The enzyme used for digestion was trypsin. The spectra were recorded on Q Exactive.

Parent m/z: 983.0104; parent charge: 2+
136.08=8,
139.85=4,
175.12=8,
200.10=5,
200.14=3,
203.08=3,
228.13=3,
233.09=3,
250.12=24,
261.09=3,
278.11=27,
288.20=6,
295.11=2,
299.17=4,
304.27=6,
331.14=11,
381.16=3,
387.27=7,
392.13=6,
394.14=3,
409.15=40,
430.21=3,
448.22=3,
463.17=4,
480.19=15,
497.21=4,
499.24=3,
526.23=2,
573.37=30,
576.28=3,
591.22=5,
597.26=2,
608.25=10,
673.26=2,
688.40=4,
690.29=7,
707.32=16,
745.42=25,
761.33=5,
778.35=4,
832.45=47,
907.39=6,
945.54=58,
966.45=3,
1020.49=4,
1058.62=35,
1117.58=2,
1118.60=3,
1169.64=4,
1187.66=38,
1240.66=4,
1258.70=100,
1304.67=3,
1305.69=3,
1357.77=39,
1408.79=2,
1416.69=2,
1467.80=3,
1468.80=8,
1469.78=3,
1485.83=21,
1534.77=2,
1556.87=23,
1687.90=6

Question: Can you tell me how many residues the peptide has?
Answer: 18 residues in total.

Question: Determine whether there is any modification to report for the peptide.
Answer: No, nothing to report.

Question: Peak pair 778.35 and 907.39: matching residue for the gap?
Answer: The spacing of 129.04 matches glutamate (E), whose residue mass is 129.04.

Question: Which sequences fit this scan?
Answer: NYMAQVAEILSGDSVVLR [99%]

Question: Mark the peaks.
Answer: 136.08 = immonium Y; 175.12 = y1; 200.10 = internal AQ; 200.14 = internal QV-CO; 203.08 = internal MA; 228.13 = internal QV; 250.12 = a2; 261.09 = b2-NH3; 278.11 = b2; 288.20 = y2; 295.11 = internal YM; 299.17 = internal AQV; 331.14 = internal MAQ; 381.16 = a3; 387.27 = y3; 392.13 = b3-NH3; 409.15 = b3; 430.21 = internal MAQV; 463.17 = b4-NH3; 480.19 = b4; 573.37 = y5; 591.22 = b5-NH3; 608.25 = b5; 688.40 = y6; 690.29 = b6-NH3; 707.32 = b6; 745.42 = y7; 761.33 = b7-NH3; 778.35 = b7; 832.45 = y8; 907.39 = b8; 945.54 = y9; 1020.49 = b9; 1058.62 = y10; 1187.66 = y11; 1258.70 = y12; 1357.77 = y13; 1468.80 = y14-NH3; 1485.83 = y14; 1556.87 = y15; 1687.90 = y16

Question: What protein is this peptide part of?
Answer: Nuclease and tudor domain-containing protein (TGGT1_238050, S7URW3), residues 416 to 433.

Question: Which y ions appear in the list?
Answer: y1, y2, y3, y5, y6, y7, y8, y9, y10, y11, y12, y13, y14, y15 and y16.

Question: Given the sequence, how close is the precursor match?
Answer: The deviation from the calculated m/z of 983.0091 is +1.3 ppm.

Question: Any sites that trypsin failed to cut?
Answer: No.